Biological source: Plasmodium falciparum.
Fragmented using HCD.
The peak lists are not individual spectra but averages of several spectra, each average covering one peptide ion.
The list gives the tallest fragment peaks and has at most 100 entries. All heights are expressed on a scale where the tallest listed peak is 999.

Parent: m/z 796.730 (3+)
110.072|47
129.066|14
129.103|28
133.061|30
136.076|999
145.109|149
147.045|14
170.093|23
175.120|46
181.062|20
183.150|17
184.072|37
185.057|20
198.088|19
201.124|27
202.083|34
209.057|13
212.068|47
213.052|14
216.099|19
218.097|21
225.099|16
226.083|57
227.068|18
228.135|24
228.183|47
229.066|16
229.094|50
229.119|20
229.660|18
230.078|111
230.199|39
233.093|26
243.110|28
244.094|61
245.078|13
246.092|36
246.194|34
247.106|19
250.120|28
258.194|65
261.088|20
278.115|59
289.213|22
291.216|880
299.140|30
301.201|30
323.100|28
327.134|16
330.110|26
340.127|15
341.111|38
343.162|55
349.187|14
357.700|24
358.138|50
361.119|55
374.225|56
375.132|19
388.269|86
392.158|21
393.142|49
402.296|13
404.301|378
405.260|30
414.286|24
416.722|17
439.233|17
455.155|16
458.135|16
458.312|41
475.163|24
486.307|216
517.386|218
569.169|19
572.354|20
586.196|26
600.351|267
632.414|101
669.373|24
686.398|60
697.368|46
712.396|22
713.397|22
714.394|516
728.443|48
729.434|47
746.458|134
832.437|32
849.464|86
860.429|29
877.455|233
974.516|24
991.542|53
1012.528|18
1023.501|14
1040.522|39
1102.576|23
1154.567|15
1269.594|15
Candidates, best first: {"(itraq4)-IDINNYYNDQNMNDLIK(itraq4)": 0.99}
Monoisotopic mass: 2387.1671 Da
Explained intensity: 81%
Bonds covered: 14 of 16
Order not shown by the fragments: D2-I3, N11-M12
Peak annotations: 136.076 [imm(Y)]; 291.216 [y1]; 714.394 [b5]; 404.301 [y2]; 600.351 [b4]; 877.455 [b6]; 517.386 [y3]; 486.307 [b3]; 145.109 [cleaved tag]; 746.458 [y5]; 230.078 [int(ND)]; 632.414 [y4]; 849.464 [a6]; 258.194 [b1]; 244.094 [int(DQ)]; 686.398 [a5]; 278.115 [int(NY)]; 361.119 [int(MND)]; 343.162 [int(DIN)]; 991.542 [y7]; 229.094 [int(NN)]; 358.138 [int(NDQ)]; 393.142 [int(YND)]; 728.443 [y5-H2O]; 729.434 [y5-NH3]; 697.368 [b5-NH3]; 458.312 [a3]; 1040.522 [b7]; 230.199 [a1]; 246.092 [int(NM)]; 202.083 [int(ND-CO)]; 299.140 [int(YY-CO)]; 860.429 [b6-NH3]; 250.120 [int(NY-CO)]; 243.110 [int(QN)]; 201.124 [int(DI-CO)]; 228.135 [int(IN)]; 974.516 [y7-NH3]; 475.163 [int(NMND)]; 1102.576 [y8-NH3]; 218.097 [int(NM-CO)]; 392.158 [int(NNY)]; 229.119 [int(DI)]; 572.354 [a4]; 216.099 [int(DQ-CO)]; 1012.528 [a7]; 327.134 [int(YY)]; 1154.567 [b8]; 1269.594 [b9]; 1023.501 [b7-NH3]